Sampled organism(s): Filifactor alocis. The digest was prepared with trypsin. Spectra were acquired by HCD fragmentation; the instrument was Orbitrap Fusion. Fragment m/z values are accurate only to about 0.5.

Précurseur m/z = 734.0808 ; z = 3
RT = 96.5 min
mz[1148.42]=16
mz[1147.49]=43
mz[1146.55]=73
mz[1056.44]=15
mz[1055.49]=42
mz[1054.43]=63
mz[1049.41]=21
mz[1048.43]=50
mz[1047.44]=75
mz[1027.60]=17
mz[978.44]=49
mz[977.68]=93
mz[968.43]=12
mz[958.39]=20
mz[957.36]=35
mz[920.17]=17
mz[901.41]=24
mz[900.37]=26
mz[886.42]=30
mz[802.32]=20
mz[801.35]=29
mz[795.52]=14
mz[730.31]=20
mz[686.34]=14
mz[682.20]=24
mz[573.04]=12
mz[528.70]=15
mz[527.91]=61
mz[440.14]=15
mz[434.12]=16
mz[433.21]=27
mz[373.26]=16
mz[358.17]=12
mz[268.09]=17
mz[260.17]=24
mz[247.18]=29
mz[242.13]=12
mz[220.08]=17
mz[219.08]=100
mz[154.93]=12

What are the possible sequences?
FVDSLTRLDVPAGVDIEIKL
Estimated confidence: 0.99

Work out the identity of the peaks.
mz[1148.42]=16 ?
mz[1147.49]=43 b10 13C
mz[1146.55]=73 b10
mz[1056.44]=15 ?
mz[1055.49]=42 y10 13C
mz[1054.43]=63 y10
mz[1049.41]=21 ?
mz[1048.43]=50 b9 13C
mz[1047.44]=75 b9
mz[1027.60]=17 ?
mz[978.44]=49 ?
mz[977.68]=93 y18++
mz[968.43]=12 y18-H2O++
mz[958.39]=20 y9 13C
mz[957.36]=35 y9
mz[920.17]=17 y17++
mz[901.41]=24 ?
mz[900.37]=26 ?
mz[886.42]=30 y8
mz[802.32]=20 ?
mz[801.35]=29 b7-H2O
mz[795.52]=14 ?
mz[730.31]=20 y6
mz[686.34]=14 b13++
mz[682.20]=24 ?
mz[573.04]=12 ?
mz[528.70]=15 ?
mz[527.91]=61 y10++
mz[440.14]=15 ?
mz[434.12]=16 ?
mz[433.21]=27 ?
mz[373.26]=16 y3
mz[358.17]=12 ?
mz[268.09]=17 ?
mz[260.17]=24 y2
mz[247.18]=29 b2
mz[242.13]=12 y2-H2O
mz[220.08]=17 ?
mz[219.08]=100 a2
mz[154.93]=12 ?

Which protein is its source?
Small ribosomal subunit protein uS10 (rpsJ, D6GQ73), residues 84 to 103.

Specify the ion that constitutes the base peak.
The signal at m/z 219.08 corresponds to a2, namely the first 2 residues (FV), charge 1+, minus CO.

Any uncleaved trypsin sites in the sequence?
Missed cleavages: 2; C-terminal to R7 and K19.

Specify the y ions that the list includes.
y2, y3, y6, y8, y9, y10, y17 and y18.